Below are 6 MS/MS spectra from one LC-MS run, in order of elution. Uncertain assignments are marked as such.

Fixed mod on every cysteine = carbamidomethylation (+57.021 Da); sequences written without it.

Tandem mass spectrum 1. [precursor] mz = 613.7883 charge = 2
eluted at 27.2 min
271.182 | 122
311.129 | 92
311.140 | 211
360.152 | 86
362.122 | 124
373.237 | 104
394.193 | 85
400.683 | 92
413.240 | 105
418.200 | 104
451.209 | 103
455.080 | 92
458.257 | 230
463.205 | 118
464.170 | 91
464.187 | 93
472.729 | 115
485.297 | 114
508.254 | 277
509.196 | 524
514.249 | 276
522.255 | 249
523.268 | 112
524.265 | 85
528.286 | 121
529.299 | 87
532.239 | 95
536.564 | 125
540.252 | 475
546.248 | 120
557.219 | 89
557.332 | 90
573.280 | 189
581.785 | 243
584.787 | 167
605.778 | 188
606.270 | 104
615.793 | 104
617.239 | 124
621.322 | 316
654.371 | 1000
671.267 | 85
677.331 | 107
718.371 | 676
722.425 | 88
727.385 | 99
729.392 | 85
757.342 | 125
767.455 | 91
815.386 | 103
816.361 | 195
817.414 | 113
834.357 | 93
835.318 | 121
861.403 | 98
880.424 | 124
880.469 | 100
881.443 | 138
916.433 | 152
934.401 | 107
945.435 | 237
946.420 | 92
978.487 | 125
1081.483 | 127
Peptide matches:
  FYTD(-18.01)PVEM(+15.99)VK (likely)
  FYT(-18.01)DPVEM(+15.99)VK (long shot)
Too few site-determining ions to place the modification firmly.
Fragment matches for the first candidate: b2 311.140; y4-CH4SO 458.257; y9-CH4SO^2 508.254; b4 509.196; y4 522.255; y9^2 540.252; precursor-CH4SO^2 581.785; y5 621.322; y6-CH4SO 654.371; y6 718.371; y7 815.386; b7 834.357; y8 916.433

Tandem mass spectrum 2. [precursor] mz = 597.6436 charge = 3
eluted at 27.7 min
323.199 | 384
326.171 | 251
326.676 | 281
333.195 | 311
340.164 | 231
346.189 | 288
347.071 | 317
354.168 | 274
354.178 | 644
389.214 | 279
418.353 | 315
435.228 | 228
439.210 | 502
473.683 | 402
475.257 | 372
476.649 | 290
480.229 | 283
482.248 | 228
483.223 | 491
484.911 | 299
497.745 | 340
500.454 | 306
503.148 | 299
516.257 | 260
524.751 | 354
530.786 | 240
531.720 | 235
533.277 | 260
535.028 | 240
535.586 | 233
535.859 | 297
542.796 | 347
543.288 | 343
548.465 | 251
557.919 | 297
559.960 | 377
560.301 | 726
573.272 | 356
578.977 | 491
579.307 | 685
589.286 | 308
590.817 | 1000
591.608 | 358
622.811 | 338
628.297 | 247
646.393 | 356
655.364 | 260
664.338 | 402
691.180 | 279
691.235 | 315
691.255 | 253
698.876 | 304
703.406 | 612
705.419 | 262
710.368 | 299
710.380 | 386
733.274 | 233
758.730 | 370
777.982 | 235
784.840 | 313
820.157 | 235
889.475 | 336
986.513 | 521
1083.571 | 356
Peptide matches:
  GGGTVE(-18.01)KPPPGEGVTLWK (very likely)
  GGGT(-18.01)VEKPPPGEGVTLWK (long shot)
Too few site-determining ions to place the modification firmly.
PTMs: dehydration on E6 | Monoisotopic mass: 1789.9363 Da | Explained intensity: 29% | Stretches of unproven order: G1-V5, G11-E12, T15-L16, W17-K18
Fragment matches for the first candidate: y2 333.195; b5-H2O 354.178; b6 483.223; y10-H2O^2 533.277; b13^2 573.272; y11^2 590.817; b14^2 622.811; y5 646.393; b15-H2O^2 664.338; y6 703.406; y13^2 710.380; y8 889.475; y9 986.513; y10 1083.571

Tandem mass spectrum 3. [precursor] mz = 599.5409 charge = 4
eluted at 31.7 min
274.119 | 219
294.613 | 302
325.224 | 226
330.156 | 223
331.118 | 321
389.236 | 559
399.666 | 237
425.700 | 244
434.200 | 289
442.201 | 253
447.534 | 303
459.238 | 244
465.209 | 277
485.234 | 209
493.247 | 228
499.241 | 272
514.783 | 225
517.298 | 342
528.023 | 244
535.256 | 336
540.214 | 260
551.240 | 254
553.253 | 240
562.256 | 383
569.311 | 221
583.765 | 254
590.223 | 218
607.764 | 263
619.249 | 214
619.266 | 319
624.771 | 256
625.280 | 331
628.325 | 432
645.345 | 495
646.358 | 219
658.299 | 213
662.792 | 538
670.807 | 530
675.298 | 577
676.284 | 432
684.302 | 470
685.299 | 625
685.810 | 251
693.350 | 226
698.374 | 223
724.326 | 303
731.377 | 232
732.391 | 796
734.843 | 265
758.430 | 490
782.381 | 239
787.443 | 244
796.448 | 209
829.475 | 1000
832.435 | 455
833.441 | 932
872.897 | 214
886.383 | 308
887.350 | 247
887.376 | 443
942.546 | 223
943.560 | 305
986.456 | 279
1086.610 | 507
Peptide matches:
  LCQHFEAVHSGTPVTNN(+0.98)LLEK (long shot)
  LCQHFEAVHSGTPVTN(+0.98)NLLEK (long shot)
Too few site-determining ions to place the modification firmly.
Fragment matches for the first candidate: b2 274.119; y3 389.236; b6-NH3^2 399.666; y9^2 514.783; b9-NH3^2 553.253; b11-H2O^2 624.771; b11-NH3^2 625.280; y12-H2O^2 628.325; b12-H2O^2 675.298; b12^2 684.302; b13-NH3^2 724.326; y6 731.377; b14^2 782.381; y7 832.435; b7 886.383

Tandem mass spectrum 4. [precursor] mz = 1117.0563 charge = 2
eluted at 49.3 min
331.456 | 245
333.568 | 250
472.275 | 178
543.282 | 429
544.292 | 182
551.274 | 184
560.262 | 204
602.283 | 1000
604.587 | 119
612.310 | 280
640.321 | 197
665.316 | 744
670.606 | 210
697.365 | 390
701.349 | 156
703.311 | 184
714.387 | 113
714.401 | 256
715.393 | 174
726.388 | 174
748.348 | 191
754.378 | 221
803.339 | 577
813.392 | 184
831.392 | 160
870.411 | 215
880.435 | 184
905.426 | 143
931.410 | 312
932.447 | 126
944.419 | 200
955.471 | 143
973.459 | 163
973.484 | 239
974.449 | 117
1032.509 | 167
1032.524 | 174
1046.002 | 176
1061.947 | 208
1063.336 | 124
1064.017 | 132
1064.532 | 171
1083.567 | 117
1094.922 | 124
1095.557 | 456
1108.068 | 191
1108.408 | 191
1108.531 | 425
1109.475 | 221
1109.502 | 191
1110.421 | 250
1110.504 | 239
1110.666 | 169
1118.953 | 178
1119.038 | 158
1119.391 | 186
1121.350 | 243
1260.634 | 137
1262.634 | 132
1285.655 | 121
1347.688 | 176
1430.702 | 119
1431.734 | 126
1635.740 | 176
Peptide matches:
  AVCVLK(+43.01)GDSPVQGTINFEQK (toss-up)
Fragment matches: internal CVLK(+43.01) 544.292; y4 551.274; b12-H2O^2 640.321; y5 665.316; b6-NH3 697.365; b6 714.401; b7-NH3 754.378; b9-H2O 955.471; b9 973.484; y9 1064.532; precursor-H2O^2 1108.068; y11 1260.634; y12 1347.688

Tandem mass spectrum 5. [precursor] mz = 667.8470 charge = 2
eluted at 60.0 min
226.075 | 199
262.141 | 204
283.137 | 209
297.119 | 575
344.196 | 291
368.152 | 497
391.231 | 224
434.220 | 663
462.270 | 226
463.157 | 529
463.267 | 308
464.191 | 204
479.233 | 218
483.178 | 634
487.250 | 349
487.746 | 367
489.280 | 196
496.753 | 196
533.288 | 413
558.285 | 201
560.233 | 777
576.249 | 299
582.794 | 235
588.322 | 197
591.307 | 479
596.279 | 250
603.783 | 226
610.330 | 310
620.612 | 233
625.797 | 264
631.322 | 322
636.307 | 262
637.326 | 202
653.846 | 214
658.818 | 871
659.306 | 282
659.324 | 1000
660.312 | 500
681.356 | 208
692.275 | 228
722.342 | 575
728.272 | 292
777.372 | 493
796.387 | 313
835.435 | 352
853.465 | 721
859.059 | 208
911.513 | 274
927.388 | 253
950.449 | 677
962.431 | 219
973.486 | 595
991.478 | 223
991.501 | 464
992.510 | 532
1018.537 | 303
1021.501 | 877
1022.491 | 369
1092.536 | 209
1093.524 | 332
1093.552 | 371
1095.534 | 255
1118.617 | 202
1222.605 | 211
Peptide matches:
  ITFPVD(-18.01)FVTADK (toss-up)
Fragment matches: y2 262.141; b3-H2O 344.196; y4 434.220; y9^2 487.250; y5 533.288; b6-H2O 637.326; y7 777.372; y9 973.486

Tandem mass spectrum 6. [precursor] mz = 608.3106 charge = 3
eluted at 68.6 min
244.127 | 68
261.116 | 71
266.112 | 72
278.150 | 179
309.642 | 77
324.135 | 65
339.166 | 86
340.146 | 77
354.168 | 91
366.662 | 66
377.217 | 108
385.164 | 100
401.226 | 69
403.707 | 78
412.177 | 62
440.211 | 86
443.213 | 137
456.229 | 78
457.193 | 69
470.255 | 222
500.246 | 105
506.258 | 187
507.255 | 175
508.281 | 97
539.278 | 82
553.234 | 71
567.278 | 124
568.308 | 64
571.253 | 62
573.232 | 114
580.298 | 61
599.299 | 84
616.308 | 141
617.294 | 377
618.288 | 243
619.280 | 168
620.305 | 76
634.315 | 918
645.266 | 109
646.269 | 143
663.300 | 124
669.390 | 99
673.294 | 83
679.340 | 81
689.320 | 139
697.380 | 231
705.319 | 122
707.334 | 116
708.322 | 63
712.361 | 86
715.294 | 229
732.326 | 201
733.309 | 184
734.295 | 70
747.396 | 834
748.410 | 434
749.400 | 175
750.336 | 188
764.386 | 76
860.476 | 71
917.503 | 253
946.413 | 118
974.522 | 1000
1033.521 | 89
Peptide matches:
  AAEK(+43.01)GYSVGGLLQEVMK (likely)
  (+43.01)-AAEKGYSVGGLLQEVMK (long shot)
Too few site-determining ions to place the modification firmly.
Fragment matches for the first candidate: a3 244.127; y2 278.150; b7-H2O^2 366.662; y3 377.217; b4 443.213; internal LQEV 470.255; b5 500.246; y4 506.258; y5-H2O 616.308; y5-NH3 617.294; y5 634.315; b6-NH3 646.269; b6 663.300; b7-H2O 732.326; b7-NH3 733.309; y6 747.396; b7 750.336; b15-H2O^2 764.386; y7 860.476; y8 917.503; b10-NH3 946.413; y9 974.522

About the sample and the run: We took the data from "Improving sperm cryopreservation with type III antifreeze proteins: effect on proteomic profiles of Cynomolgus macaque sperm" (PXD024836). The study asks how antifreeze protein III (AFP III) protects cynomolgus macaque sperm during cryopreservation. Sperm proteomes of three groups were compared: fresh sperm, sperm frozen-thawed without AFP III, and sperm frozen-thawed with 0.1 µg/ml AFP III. Conditions of this sample: organism: Macaca fascicularis; material: sperm. Proteolysis was carried out with trypsin. For these measurements the instrument was timsTOF Pro.